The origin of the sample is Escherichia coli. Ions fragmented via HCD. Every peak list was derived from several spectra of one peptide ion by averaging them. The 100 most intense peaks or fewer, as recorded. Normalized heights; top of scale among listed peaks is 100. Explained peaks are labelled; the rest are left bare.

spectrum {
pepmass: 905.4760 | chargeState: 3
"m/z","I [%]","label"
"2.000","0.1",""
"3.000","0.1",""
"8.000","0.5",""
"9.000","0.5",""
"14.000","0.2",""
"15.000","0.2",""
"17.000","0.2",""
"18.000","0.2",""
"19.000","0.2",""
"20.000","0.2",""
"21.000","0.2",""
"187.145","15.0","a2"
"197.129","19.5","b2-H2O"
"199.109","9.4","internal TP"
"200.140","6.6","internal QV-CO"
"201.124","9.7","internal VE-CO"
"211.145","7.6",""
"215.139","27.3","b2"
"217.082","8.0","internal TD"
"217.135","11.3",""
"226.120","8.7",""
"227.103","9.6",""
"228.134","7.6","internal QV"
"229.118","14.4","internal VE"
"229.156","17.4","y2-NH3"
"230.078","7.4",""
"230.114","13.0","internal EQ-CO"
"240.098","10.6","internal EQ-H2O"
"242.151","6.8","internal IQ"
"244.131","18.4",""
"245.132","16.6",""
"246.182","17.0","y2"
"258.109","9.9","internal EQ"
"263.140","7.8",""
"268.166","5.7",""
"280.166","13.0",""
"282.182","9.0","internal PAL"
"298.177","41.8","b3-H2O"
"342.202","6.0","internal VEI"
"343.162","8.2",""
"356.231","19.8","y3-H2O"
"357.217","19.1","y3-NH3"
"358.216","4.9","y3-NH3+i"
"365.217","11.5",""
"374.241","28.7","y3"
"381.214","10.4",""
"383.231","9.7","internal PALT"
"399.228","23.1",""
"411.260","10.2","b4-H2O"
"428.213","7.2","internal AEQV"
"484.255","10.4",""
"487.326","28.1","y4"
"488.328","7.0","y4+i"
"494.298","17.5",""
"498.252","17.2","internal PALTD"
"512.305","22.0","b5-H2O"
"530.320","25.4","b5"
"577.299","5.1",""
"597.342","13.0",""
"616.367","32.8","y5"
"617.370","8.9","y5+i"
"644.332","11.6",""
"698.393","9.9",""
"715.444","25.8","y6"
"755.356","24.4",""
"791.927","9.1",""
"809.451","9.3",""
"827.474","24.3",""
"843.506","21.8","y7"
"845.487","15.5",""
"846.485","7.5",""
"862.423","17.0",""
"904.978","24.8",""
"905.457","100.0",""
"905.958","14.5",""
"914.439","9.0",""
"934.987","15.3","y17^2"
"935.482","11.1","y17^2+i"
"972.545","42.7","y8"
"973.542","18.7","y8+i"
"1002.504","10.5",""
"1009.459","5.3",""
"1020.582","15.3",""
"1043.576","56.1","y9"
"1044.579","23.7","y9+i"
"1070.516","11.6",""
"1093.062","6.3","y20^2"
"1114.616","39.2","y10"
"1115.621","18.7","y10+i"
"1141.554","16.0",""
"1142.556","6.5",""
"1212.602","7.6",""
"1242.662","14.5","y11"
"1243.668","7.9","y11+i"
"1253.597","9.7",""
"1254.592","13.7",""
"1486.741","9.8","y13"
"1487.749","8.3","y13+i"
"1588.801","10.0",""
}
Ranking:
1. LTTLTPF[+0.9840]APALTDEQAAEQVEIQVK, probability 99%
Modifications: deamidation on F7 | From protein: tRNA uridine 5-carboxymethylaminomethyl modification enzyme MnmG (mnmG, P0A6U3) | Location: 523-547 | Taxon: Escherichia coli | Residues the ladder does not order: L1-T2, T3-T5, P6-A8, P9-T12, D13-E14, V24-K25